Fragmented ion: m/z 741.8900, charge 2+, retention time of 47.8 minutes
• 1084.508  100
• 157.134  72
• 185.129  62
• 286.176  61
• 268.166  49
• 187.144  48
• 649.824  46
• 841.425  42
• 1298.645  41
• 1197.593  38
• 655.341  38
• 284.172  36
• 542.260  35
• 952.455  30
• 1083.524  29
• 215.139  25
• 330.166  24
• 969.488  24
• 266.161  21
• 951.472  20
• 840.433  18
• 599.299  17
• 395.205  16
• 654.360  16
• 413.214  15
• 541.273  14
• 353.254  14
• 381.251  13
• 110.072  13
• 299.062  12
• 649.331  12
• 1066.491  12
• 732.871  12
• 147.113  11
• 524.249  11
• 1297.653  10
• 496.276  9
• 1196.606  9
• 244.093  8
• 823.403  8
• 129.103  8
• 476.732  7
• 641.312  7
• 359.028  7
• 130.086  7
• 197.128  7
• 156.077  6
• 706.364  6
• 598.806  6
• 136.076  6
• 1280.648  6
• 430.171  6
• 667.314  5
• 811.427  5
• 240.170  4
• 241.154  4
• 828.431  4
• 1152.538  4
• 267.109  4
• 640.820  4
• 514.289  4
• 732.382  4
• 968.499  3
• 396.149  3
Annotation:
147.113 → y(1)
284.172 → y(2)
413.214 → y(3)
542.260 → y(4)
655.341 → y(5)
841.425 → y(6)
969.488 → y(7)
1084.508 → y(8)
1197.593 → y(9)
599.299 → y(9)(2+)
1298.645 → y(10)
649.824 → y(10)(2+)
706.364 → y(11)(2+)
185.129 → b(2)
286.176 → b(3)
514.289 → b(5)
828.431 → b(7)
129.103 → y(1)-H2O
130.086 → y(1)-NH3
266.161 → y(2)-H2O
395.205 → y(3)-H2O
524.249 → y(4)-H2O
823.403 → y(6)-H2O
951.472 → y(7)-H2O
952.455 → y(7)-NH3
476.732 → y(7)-NH3(2+)
1066.491 → y(8)-H2O
1280.648 → y(10)-H2O
640.820 → y(10)-H2O(2+)
641.312 → y(10)-NH3(2+)
268.166 → b(3)-H2O
381.251 → b(4)-H2O
496.276 → b(5)-H2O
157.134 → a(2)
732.871 → p-H2O(2+)
187.144 → internal-LT-CO
197.128 → internal-LT-H2O
215.139 → internal-LT
244.093 → internal-DQ
267.109 → internal-Q(deam)H
330.166 → internal-TLD
396.149 → internal-EQ(deam)H
430.171 → internal-DQW
110.072 → imm H
Top candidate: ALTLDQWLEQ(deam)HK
Probability correct: 0.90
PTMs: deamidation on Q10; Monoisotopic mass: 1481.7514 Da; Matched intensity: 85%; Protein match: NmrA-like family domain-containing protein 1 (NMRAL1, Q9HBL8); Protein positions: 282-293; Species: Homo sapiens; Measured neutral mass: 1481.765 Da; Stretches of unproven order: none

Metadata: Sample: Homo sapiens. Protein digestion was performed with trypsin. The peptide ions were fragmented by HCD.